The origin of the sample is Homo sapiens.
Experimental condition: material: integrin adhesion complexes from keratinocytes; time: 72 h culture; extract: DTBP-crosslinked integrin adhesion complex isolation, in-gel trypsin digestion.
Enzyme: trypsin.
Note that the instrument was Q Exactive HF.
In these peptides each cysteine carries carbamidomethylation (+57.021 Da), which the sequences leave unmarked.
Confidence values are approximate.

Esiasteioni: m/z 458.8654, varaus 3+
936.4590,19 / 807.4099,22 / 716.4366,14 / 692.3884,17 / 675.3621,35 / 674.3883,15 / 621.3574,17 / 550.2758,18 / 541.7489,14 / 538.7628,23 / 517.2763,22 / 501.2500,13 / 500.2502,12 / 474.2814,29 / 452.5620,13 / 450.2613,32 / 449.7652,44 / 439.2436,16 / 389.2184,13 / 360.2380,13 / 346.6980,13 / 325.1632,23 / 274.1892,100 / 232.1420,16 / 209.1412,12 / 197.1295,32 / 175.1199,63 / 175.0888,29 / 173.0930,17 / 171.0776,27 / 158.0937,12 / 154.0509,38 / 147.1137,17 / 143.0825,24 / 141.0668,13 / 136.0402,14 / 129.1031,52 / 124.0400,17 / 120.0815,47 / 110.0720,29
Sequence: SM[Oxidation]GM[Oxidation]EDAFNKGR
How sure: 99%
Next best: -
Chemical formula: C54H87N17O21S2
Calculated mass: 1373.5704 Da
Explained intensity: 31%
Backbone bonds with an ion: 7 of 11
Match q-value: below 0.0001
Protein match: Plasminogen activator inhibitor 2 (SERPINB2, P05120)
Protein positions: 326-337
Organism: Homo sapiens
Measured neutral mass: 1373.574 Da
Residues the ladder does not order: S1-M4, A7-F8
Marked peaks:
936.4590,19 y(8) / 807.4099,22 y(7) / 716.4366,14 ? / 692.3884,17 y(6) / 675.3621,35 y(6)-NH3 / 674.3883,15 ? / 621.3574,17 ? / 550.2758,18 ? / 541.7489,14 ? / 538.7628,23 ? / 517.2763,22 ? / 501.2500,13 ? / 500.2502,12 ? / 474.2814,29 y(4) / 452.5620,13 ? / 450.2613,32 ? / 449.7652,44 ? / 439.2436,16 ? / 389.2184,13 ? / 360.2380,13 y(3) / 346.6980,13 y(6)^2 / 325.1632,23 ? / 274.1892,100 ? / 232.1420,16 y(2) / 209.1412,12 ? / 197.1295,32 ? / 175.1199,63 y(1) / 175.0888,29 ? / 173.0930,17 ? / 171.0776,27 b(2)-CH4SO / 158.0937,12 y(1)-NH3 / 154.0509,38 ? / 147.1137,17 ? / 143.0825,24 ? / 141.0668,13 ? / 136.0402,14 ? / 129.1031,52 ? / 124.0400,17 ? / 120.0815,47 immonium F / 110.0720,29 ?